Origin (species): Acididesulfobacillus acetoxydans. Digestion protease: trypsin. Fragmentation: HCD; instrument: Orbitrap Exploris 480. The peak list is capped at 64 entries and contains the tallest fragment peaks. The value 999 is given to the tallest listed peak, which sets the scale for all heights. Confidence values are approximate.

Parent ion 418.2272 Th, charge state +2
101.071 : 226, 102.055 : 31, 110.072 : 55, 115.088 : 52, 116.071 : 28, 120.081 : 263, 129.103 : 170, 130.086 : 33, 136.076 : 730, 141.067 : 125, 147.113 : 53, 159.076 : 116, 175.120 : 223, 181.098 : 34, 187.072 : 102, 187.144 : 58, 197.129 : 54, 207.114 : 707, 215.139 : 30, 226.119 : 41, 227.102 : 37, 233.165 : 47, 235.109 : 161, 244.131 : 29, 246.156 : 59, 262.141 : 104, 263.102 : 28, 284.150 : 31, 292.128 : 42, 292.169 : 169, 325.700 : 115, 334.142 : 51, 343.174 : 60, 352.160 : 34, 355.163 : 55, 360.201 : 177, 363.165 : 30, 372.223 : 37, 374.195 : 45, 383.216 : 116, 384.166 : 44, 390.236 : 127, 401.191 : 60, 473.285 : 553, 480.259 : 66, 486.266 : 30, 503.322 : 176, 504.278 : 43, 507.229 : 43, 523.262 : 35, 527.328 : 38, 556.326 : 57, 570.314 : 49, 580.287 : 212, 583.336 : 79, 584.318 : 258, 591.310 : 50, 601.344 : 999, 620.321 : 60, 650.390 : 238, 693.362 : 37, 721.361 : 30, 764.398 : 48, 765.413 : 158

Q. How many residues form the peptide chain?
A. 7 residues in total.

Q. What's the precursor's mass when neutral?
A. 834.440 Da. Working: subtract the proton mass 1.00728 from the m/z, then multiply by 2.

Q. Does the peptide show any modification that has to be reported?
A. No, nothing to report.

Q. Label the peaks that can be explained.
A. 175.12 y1, 246.16 y2, 360.20 y3, 473.29 y4, 601.34 y5, 235.11 b2, 363.17 b3, 343.17 y3-NH3, 584.32 y5-NH3, 374.20 y6-NH3(2+), 207.11 a2, 292.13 int YQ, 101.07 imm. Q, 136.08 imm. Y

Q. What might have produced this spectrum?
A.
1. AYQLNAR (99%)

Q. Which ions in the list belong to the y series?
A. y1, y2, y3, y4 and y5.